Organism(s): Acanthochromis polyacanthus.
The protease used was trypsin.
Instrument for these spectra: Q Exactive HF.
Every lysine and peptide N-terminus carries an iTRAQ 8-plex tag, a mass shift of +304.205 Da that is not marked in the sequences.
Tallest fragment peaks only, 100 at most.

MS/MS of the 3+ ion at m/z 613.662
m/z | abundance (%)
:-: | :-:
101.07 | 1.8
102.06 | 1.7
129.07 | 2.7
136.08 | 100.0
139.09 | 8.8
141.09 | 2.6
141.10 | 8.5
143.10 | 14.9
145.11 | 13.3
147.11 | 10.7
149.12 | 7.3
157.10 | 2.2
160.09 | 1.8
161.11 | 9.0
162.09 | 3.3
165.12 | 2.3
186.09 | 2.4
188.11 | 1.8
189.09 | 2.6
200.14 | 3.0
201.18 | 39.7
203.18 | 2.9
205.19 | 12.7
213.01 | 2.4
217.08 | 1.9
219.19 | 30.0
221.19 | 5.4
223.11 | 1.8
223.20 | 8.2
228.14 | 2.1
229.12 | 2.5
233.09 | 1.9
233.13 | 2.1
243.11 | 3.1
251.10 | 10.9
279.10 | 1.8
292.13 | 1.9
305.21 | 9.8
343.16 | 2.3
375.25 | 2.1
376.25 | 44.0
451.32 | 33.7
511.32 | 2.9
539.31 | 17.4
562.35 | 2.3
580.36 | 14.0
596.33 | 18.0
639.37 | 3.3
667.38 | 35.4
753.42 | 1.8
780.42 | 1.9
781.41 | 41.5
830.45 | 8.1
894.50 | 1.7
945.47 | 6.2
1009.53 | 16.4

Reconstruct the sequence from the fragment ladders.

The precursor at m/z 613.662 with charge 3+ has a neutral mass of 1837.964 Da.

y series | from C-terminus | start H2O + H+ (19.018):
y1 451.32: +432.30 = K(+304.21)
y2 580.36: +129.04 = E
y4 830.45: +250.09 = a gap (could be C + F, or S + Y, in either order)
y5 945.47: +115.02 = D
From the end of the y ladder to the whole peptide (MH+): 893.50 = a gap, left open

The b ladder begins at 1.007 (a proton) and is read from the N-terminus:
b1 376.25: +375.24 = A with the terminal +304.21
b2 539.31: +163.06 = Y
b3 596.33: +57.02 = G
b4 667.38: +71.05 = A
b5 781.41: +114.03 = N
b6 894.50: +113.09 = L/I
b7 1009.53: +115.03 = D

Putting the steps together: AYGANLD{250.09}EK. This is not a full sequence. L is written for L/I.

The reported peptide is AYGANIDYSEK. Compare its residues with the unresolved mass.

250.09 Da is YS, whose residues add up to 250.095.
Total: 1837.967 Da calculated, 1837.964 Da from the precursor.

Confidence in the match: almost certain
Peaks accounted for:
m/z 451.32: y1
m/z 580.36: y2
m/z 830.45: y4
m/z 945.47: y5
m/z 376.25: b1
m/z 539.31: b2
m/z 596.33: b3
m/z 667.38: b4
m/z 781.41: b5
m/z 894.50: b6
m/z 1009.53: b7
m/z 562.35: y2-H2O
m/z 511.32: a2
m/z 753.42: a5
m/z 101.07: internal GA-CO
m/z 129.07: internal GA
m/z 186.09: internal AN
m/z 189.09: internal SE-CO
m/z 200.14: internal NI-CO
m/z 217.08: internal SE
m/z 223.11: internal YS-CO
m/z 228.14: internal NI
m/z 229.12: internal ID
m/z 233.09: internal YS-H2O
m/z 243.11: internal GAN
m/z 251.10: internal YS
m/z 279.10: internal DY
m/z 292.13: internal YGA
m/z 343.16: internal NID
m/z 102.06: imm. E
m/z 136.08: imm. Y